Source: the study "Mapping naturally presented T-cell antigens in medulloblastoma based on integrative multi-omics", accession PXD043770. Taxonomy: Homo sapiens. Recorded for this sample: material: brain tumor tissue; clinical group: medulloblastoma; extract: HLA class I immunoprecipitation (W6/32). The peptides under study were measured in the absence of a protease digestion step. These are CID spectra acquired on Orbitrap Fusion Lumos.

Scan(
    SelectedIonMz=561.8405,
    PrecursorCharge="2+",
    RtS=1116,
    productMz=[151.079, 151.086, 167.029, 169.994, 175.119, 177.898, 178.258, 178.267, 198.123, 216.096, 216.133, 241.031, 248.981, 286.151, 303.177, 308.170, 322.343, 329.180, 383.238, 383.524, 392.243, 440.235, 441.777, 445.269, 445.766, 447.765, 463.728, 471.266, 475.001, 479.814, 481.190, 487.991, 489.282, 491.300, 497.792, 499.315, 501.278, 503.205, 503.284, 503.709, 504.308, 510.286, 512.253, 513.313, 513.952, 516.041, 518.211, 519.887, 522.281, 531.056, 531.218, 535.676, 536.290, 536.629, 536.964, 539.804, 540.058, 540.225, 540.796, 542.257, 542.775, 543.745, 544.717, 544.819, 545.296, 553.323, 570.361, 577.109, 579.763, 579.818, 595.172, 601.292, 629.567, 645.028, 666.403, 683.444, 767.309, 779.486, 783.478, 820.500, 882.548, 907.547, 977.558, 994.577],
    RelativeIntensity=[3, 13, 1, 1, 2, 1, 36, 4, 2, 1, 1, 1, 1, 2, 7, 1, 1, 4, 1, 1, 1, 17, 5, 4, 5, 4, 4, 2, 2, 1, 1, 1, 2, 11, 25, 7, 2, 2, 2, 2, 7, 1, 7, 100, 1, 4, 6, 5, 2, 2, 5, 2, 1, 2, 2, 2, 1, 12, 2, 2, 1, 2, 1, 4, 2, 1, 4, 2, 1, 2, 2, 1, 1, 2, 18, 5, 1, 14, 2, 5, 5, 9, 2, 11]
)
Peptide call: KSQLIIHQR
Probability correct: 0.75
Next best: KSQLLLHQR (0.25)
The I/L forms fit the peaks equally well.
Peak identities (first sequence): [(175.119, "y1"), (198.123, "b2-18"), (216.133, "b2"), (286.151, "y2-17"), (303.177, "y2"), (329.180, "int. SQL"), (440.235, "y3"), (445.766, "y7-17(2+)"), (489.282, "y8-17(2+)"), (497.792, "y8(2+)"), (536.290, "y4-17"), (553.323, "y4"), (570.361, "b5"), (666.403, "y5"), (683.444, "b6"), (779.486, "y6"), (820.500, "b7"), (907.547, "y7"), (977.558, "y8-17"), (994.577, "y8")]